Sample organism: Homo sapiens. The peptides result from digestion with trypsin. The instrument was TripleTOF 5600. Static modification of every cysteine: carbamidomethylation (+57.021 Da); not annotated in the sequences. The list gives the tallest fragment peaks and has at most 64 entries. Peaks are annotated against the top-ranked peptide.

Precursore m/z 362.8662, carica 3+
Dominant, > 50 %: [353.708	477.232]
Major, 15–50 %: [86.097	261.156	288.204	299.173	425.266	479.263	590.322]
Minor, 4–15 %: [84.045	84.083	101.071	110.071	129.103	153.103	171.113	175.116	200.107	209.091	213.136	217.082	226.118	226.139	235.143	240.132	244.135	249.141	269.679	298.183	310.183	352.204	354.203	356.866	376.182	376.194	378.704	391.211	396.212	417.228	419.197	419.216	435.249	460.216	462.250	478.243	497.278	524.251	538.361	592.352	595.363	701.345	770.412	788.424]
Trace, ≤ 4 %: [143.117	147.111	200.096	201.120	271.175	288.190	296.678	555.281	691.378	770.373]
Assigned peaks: 147.111: y1; 261.156: y2; 376.182: y3; 477.232: y4; 590.322: y5; 788.424: y7; 171.113: b2; 299.173: b3; 497.278: b5; 129.103: y1-18; 770.412: y7-18; 153.103: b2-18; 479.263: b5-18; 592.352: b6-18; 143.117: a2; 271.175: a3; 356.866: precursor-18^3; 217.082: internal TD; 226.118: internal QP; 84.045: immonium Q-17; 86.097: immonium L/I; 101.071: immonium Q
Shortlist: {"VAQPTITDNK": "near certain"}
Modified residues: none
Formula: C46H79N13O17
Monoisotopic mass: 1085.5717 Da
Explained intensity: 54%
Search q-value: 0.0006
Neutral mass: 1085.577 Da
Order not fixed by the main ion series: V1-A2, P4-T5